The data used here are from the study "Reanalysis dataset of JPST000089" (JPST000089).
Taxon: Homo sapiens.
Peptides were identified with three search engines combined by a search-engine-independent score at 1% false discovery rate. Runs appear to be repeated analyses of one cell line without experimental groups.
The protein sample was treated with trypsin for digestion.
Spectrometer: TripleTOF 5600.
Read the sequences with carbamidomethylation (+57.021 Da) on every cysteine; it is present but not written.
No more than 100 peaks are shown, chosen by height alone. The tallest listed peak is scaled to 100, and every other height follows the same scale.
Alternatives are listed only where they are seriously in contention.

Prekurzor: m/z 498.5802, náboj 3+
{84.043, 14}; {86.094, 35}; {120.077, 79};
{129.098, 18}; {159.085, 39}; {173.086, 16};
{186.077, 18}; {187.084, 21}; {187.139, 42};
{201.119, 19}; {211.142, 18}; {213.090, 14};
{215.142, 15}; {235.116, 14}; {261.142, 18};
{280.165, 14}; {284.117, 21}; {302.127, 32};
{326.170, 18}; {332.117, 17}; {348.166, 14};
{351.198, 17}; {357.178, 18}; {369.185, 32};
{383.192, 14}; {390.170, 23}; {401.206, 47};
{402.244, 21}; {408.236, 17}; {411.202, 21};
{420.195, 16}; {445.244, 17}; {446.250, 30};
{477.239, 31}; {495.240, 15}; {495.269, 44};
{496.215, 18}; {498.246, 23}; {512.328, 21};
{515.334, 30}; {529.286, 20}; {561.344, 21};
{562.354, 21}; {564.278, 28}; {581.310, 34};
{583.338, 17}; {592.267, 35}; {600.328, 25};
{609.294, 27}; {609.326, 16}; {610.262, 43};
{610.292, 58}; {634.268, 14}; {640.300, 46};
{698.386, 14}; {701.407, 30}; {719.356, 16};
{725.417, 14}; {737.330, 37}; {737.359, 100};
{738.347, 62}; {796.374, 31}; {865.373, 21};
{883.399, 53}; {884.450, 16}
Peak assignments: y3 +FNK (408.236) | y4 +S (495.269) | y5 +D (610.292) | y6 +W (796.374) | y7 +S (883.399) | b2 +AT (173.086) | b3 +E (302.127) | b4 +V (401.206) | b7 +PLS (698.386) | b8 +W (884.450) | y4-18 (477.239) | y5-18 (592.267) | y6-17^2+ (390.170) | y7-18 (865.373) | b3-18 (284.117) | b4-18 (383.192) | int. EVP (326.170) | Imm-E-18 (84.043) | Imm-L/I (86.094)
First choice: ATEVPLSWDSFNK
Assignment confidence: very strong
Not ruled out: n/a
PTMs: none | Calculated mass: 1492.7198 Da | Share of listed intensity explained: 31% | Observed mass: 1492.719 Da | Order not fixed by the main ion series: A1-T2, P5-L6, F11-K13